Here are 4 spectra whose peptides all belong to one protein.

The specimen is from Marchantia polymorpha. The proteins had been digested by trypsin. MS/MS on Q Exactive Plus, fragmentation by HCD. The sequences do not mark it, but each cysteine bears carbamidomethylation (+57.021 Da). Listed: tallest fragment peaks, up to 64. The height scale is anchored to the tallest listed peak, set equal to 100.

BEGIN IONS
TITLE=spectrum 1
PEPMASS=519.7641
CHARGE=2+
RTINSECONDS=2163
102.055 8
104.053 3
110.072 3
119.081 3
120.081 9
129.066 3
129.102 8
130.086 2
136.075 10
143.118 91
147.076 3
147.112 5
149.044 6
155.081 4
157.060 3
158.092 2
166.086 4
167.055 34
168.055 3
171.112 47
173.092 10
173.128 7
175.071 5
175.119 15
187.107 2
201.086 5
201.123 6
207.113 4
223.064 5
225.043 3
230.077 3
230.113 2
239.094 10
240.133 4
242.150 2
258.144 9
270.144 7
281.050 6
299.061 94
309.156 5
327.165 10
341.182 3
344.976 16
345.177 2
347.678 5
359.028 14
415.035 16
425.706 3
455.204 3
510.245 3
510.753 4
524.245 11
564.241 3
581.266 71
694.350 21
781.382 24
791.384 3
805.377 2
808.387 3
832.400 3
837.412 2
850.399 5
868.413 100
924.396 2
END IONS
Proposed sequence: AVSSLGGYER
Match confidence: near certain, 99%
Fragment ions:
868.41  y8
143.12  a2
581.27  y5
171.11  b2
781.38  y7
694.35  y6
175.12  y1
524.25  y4
136.08  immonium Y
327.17  b4-H2O
258.14  b3
102.06  immonium E
173.13  internal SL-CO
201.12  internal SL
347.68  y6++
175.07  internal SS
850.40  y8-H2O
510.75  precursor-H2O++
240.13  b3-H2O
147.08  internal SS-CO
425.71  y8-H2O++
157.06  internal SS-H2O
564.24  y5-NH3
345.18  b4
187.11  internal VS
158.09  y1-NH3

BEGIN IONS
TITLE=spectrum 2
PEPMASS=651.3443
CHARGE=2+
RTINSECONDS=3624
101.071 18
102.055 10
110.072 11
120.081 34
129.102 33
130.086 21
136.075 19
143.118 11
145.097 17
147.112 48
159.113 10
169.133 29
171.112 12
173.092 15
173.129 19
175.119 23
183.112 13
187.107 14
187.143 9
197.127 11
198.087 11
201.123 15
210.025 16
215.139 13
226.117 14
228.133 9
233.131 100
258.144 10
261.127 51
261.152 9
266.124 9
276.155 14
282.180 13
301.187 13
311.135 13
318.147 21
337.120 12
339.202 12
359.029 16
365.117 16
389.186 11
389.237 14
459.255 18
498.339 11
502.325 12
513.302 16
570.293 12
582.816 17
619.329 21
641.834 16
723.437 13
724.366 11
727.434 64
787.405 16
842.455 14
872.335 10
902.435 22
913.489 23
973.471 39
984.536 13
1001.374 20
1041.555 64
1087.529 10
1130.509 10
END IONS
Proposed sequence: M[+15.9949]LGAADPQLLEK
Match confidence: near certain, 99%
Fragment ions:
233.13  a2
727.43  y6
1041.56  y10
261.13  b2
147.11  y1
129.10  y1-H2O
913.49  y8
130.09  y1-NH3
318.15  b3
101.07  immonium Q
276.16  y2
389.24  y3
842.46  y7
984.54  y9
339.20  internal PQL
502.33  y4
197.13  b2-CH4SO
389.19  b4
258.14  y2-H2O
102.06  immonium E

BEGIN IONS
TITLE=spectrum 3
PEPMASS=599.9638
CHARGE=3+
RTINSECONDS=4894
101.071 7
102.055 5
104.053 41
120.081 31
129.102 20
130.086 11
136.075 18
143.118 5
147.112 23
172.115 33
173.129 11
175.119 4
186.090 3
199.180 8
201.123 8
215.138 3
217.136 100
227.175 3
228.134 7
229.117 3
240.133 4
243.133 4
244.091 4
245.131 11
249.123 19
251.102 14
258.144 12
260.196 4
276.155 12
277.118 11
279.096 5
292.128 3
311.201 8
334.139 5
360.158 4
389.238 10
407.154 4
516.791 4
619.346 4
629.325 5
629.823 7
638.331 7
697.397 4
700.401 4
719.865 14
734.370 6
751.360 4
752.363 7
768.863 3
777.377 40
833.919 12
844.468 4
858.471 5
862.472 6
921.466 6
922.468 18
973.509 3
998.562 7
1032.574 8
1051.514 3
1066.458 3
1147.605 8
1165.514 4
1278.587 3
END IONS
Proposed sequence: MIDYQDGLKDMVLEK
Match confidence: near certain, 99%
Fragment ions:
217.14  a2
104.05  immonium M
777.38  y13++
147.11  y1
129.10  y1-H2O
136.08  immonium Y
251.10  internal DY-CO
719.87  y12++
258.14  y2-H2O
276.16  y2
833.92  y14++
130.09  y1-NH3
245.13  b2
389.24  y3
1032.57  y9
1147.61  y10
201.12  internal ID-CO
638.33  y11++
101.07  immonium Q
629.82  y11-NH3++
734.37  y6
862.47  y7
102.06  immonium E
279.10  internal DY
629.33  y11-H2O++
516.79  y9++
244.09  internal QD
619.35  y5
360.16  b3
407.15  internal DYQ
243.13  internal LE
768.86  y13-NH3++
229.12  internal ID
292.13  internal YQ
215.14  internal LE-CO

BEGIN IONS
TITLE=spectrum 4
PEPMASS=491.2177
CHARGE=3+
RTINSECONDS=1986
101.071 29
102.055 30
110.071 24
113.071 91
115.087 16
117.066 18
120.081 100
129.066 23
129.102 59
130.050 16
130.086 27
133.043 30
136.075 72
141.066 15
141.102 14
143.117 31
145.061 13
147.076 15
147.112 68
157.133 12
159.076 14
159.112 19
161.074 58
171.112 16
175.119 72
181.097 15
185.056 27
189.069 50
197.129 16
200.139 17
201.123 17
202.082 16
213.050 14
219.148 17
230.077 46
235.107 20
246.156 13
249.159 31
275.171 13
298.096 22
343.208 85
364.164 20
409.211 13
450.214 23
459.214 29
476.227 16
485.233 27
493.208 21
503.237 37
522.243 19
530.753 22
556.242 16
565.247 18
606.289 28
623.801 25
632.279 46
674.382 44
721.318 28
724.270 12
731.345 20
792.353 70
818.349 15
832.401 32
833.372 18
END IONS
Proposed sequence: DNICHTVECPAR
Match confidence: near certain, 99%
Fragment ions:
343.21  y3
175.12  y1
230.08  b2
632.28  y5
503.24  y4
832.40  y7
102.06  immonium E
133.04  immonium C(cam)
485.23  y8++
110.07  immonium H
731.35  y6
565.25  y9++
202.08  a2
556.24  y9-H2O++
476.23  y8-H2O++
213.05  b2-NH3
246.16  y2
724.27  b6-NH3

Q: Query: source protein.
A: phosphoribosylaminoimidazole carboxylase (AXG93_2062s1180, A0A176VEU2).

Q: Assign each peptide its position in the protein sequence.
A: AVSSLGGYER (273-282), DNICHTVECPAR (320-331), MLGAADPQLLEK (639-650), MIDYQDGLKDMVLEK (651-665).

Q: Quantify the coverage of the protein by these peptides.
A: 49 of the 679 residues, or 7%.